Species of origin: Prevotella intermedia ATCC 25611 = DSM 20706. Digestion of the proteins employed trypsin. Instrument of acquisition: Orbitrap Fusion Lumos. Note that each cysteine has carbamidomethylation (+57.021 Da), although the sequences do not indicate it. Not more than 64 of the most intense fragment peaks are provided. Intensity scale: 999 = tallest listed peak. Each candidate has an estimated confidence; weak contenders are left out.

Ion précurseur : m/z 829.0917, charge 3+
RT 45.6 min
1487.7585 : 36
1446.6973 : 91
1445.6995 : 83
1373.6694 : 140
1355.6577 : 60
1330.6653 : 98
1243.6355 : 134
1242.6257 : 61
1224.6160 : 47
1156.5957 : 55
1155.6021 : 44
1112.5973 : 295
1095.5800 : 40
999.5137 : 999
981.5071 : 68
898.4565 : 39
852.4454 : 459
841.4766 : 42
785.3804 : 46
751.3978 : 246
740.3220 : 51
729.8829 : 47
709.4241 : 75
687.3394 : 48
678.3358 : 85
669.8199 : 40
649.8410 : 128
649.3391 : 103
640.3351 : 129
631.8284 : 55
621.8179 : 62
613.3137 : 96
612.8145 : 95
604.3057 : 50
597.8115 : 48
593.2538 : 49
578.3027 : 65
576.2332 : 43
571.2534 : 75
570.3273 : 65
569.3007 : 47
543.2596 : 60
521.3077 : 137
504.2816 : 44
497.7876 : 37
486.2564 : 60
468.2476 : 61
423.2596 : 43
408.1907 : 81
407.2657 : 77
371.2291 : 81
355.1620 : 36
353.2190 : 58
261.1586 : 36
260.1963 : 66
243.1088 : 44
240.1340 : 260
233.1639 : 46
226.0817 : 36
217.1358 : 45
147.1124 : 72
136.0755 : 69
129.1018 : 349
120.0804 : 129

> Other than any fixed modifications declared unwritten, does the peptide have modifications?
No modification to report.

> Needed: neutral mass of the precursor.
Neutral mass = 3 × (m/z − 1.00728) = 2484.253 Da.

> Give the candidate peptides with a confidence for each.
EKIDKLNQADSMIFTTENFLK, 0.99

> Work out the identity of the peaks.
120.08 imm F, 129.10 y1-H2O, 147.11 y1, 240.13 b2-H2O, 243.11 NQ internal, 260.20 y2, 261.16 y4++, 353.22 b3-H2O, 371.23 b3, 407.27 y3, 468.25 b4-H2O, 486.26 b4, 504.28 y4-NH3, 521.31 y4, 569.30 b10-H2O++, 578.30 b10++, 612.81 b11-H2O++, 613.31 b11-H2O++ 13C, 621.82 b11++, 678.34 b12-H2O++, 687.34 b12++, 709.42 b6-H2O, 751.40 y6, 841.48 b7, 852.45 y7, 981.51 y8-H2O, 999.51 y8, 1095.58 y9-NH3, 1112.60 y9, 1155.60 b10, 1156.60 b10 13C, 1224.62 b11-H2O, 1242.63 b11, 1243.64 y10, 1330.67 y11, 1355.66 b12-H2O, 1373.67 b12, 1445.70 y12, 1446.70 y12 13C

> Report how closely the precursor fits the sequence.
The calculated m/z equals 829.0930; accordingly, the error equals -1.5 ppm.

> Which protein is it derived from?
Chaperone protein DnaK (dnaK, A0A2G8I9B2), residues 526 to 546.